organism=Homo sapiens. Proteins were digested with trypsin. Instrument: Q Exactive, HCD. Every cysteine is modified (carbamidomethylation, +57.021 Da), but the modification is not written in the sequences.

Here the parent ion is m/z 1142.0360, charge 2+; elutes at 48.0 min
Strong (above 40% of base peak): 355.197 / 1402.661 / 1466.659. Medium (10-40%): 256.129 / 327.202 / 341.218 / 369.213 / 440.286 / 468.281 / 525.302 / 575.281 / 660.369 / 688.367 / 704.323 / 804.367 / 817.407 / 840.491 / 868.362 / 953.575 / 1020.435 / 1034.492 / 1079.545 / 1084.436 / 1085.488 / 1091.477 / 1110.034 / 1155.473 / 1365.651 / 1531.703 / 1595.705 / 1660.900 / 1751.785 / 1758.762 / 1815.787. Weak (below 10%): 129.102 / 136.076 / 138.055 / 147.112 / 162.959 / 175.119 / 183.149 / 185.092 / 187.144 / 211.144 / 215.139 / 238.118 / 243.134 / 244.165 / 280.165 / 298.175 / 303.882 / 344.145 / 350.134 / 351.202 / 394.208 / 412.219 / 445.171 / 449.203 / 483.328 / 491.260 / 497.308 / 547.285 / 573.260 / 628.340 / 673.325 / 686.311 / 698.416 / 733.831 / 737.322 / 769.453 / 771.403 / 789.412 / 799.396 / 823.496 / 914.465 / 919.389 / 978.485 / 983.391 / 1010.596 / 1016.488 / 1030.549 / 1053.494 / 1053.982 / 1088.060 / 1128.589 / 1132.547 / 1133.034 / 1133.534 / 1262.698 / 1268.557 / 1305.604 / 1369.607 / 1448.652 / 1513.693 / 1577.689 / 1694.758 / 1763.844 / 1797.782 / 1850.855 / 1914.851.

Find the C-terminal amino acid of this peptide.
Arginine (R)

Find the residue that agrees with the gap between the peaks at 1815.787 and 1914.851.
The observed gap, 99.064, agrees with the residue mass of valine (V), 99.068.

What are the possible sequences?
IPSAVGYQ(deam)PTLATDMGTM(ox)QER
ID confidence: confident

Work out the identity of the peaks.
mz,ion
136.076,Y immonium
175.119,y1
183.149,a2
185.092,PS internal
187.144,TL-CO internal
211.144,b2
215.139,TL internal
238.118,PSA-H2O internal
256.129,PSA internal
280.165,b3-H2O
298.175,b3
341.218,a4
350.134,GYQ(deam) internal
351.202,b4-H2O
355.197,PSAV internal
369.213,b4
412.219,PSAVG internal
440.286,a5
449.203,VGYQ(deam) internal
468.281,b5
497.308,a6
525.302,b6
575.281,PSAVGY internal
660.369,a7
673.325,y6-CH4SO
688.367,b7
733.831,y13++
737.322,y6
789.412,a8
799.396,b8-H2O
804.367,y7-CH4SO
817.407,b8
868.362,y7
914.465,b9
919.389,y8-CH4SO
983.391,y8
1020.435,y9-CH4SO
1053.494,y20-CH4SO++
1084.436,y9
1085.488,y20++
1091.477,y10-CH4SO
1110.034,precursor-CH4SO++
1128.589,b11
1133.034,precursor-H2O++
1133.534,precursor-H2O++ iso1
1155.473,y10
1268.557,y11
1305.604,y12-CH4SO
1369.607,y12
1402.661,y13-CH4SO
1448.652,y13-H2O
1466.659,y13
1531.703,y14-CH4SO
1577.689,y14-H2O
1595.705,y14
1694.758,y15-CH4SO
1751.785,y16-CH4SO
1758.762,y15
1797.782,y16-H2O
1815.787,y16
1850.855,y17-CH4SO
1914.851,y17

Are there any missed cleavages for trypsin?
Zero.

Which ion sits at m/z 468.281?
m/z 468.281 is b5: the first 5 residues (IPSAV), charge 1+.